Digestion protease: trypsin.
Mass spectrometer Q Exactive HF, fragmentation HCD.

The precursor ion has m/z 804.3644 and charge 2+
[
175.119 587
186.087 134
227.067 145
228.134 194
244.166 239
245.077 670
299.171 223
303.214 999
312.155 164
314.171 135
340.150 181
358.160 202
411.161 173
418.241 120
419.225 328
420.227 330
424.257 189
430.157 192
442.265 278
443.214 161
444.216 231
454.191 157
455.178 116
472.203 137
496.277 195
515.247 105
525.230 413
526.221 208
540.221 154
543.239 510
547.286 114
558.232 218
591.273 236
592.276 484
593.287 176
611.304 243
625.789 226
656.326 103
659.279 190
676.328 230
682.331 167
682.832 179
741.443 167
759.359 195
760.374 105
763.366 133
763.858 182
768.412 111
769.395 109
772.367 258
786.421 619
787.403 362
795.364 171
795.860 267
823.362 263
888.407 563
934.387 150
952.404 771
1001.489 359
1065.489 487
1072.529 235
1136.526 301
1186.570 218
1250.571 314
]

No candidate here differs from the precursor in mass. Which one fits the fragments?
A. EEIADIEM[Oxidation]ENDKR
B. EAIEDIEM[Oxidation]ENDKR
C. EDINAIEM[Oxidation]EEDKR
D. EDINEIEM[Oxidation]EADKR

EDINAIEM[Oxidation]EEDKR, option C. The b and y ion matches total 5 for A, 6 for B, 17 for C and 10 for D.

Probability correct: 99%
Labelled peaks: y1 +R at 175.119, y2 +K at 303.214, y3 +D at 418.241, y4 +E at 547.286, y5 +E at 676.328, y6 +M[Oxidation] at 823.362, y7 +E at 952.404, y8 +I at 1065.489, y9 +A at 1136.526, y10 +N at 1250.571, y10++ at 625.789, y11++ +I at 682.331, b2 +ED at 245.077, b3 +I at 358.160, b4 +N at 472.203, b5 +A at 543.239, b6 +I at 656.326, y6-CH4SO at 759.359, y7-CH4SO at 888.407, y7-H2O at 934.387, y8-CH4SO at 1001.489, y9-CH4SO at 1072.529, y10-CH4SO at 1186.570, b2-H2O at 227.067, b3-H2O at 340.150, b4-H2O at 454.191, b4-NH3 at 455.178, b5-H2O at 525.230, a5 at 515.247, prec-CH4SO++ at 772.367, prec-H2O++ at 795.364, int. NA at 186.087, int. IN at 228.134, int. INA at 299.171, int. AIE at 314.171, y11++ isotope at 682.832, prec-H2O++ isotope at 795.860